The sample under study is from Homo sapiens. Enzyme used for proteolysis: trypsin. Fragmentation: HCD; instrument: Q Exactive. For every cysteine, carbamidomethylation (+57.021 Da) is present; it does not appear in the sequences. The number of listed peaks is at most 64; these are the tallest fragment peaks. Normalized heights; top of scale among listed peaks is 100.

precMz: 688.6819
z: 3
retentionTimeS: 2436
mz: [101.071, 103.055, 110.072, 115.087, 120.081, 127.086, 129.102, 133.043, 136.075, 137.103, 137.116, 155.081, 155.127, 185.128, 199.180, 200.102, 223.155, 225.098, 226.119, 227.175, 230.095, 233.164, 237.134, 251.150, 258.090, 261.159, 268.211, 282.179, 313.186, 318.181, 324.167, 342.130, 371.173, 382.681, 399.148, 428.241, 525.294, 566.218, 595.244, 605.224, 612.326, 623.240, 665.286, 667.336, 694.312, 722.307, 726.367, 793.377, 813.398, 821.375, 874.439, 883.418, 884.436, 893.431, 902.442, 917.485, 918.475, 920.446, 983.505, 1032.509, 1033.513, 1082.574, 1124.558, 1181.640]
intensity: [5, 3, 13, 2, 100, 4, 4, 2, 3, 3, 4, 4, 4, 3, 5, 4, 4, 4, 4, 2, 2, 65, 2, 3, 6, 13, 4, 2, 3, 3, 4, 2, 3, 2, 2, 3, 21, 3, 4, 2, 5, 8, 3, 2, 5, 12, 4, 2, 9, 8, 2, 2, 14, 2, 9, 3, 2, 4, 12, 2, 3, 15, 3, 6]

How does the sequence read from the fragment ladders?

The precursor, m/z 688.6819 with charge state 3+, has neutral mass 2063.024 Da.

Starting from water plus a proton (19.018), the y series reads from the C-terminus:
y1 155.127: +136.109 = K(+8.01)
y2 268.211: +113.084 = L/I
y3 428.241: +160.030 = C(+57.02)
y4 525.294: +97.053 = P
y5 612.326: +87.032 = S
y6 726.367: +114.041 = N
y7 813.398: +87.031 = S
y8 884.436: +71.038 = A
y9 983.505: +99.069 = V
y10 1082.574: +99.069 = V
y11 1181.640: +99.066 = V
Subtracting the last y ion from MH+: 882.39 = an unread stretch

Stepping through the b ions from the N-terminus, beginning from a proton (1.007):
b2 261.159: +260.152 = a gap that fits F + L/I (order open)
b3 318.181: +57.022 = G

The complement of y 1181.640 lies 565.22 from b 318.181: an unread stretch

Together the steps give <260.152>G<565.22>VVVASNSPCLK[Label:13C(6)15N(2)], with each open stretch written as its mass. L = Leu or Ile.

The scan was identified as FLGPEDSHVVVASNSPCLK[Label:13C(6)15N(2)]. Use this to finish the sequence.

260.152 Da is FL, whose residues add up to 260.152.
565.22 Da is PEDSH, whose residues add up to 565.213.
The whole peptide comes to 2063.024 Da, against 2063.024 measured.

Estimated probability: 99%
Identified fragments:
immonium F: 120.081
a(2): 233.164
y(4): 525.294
y(10): 1082.574
y(8): 884.436
immonium H: 110.072
b(2): 261.159
y(9): 983.505
y(7): 813.398
y(17)^2: 902.442
internal-PC: 258.090
y(11): 1181.640
y(5): 612.326
internal-SH: 225.098
y(6): 726.367
internal-GP: 155.081
y(2): 268.211
y(1): 155.127
y(1)-H2O: 137.116
internal-SHV: 324.167
internal-GP-CO: 127.086
internal-PEDSH: 566.218
b(3): 318.181
internal-PCL: 371.173
y(3): 428.241
internal-PEDSHV: 665.286
internal-PED: 342.130
internal-PC-CO: 230.095
internal-GPED: 399.148
internal-HV: 237.134
y(17)-H2O^2: 893.431
immonium C(cam): 133.043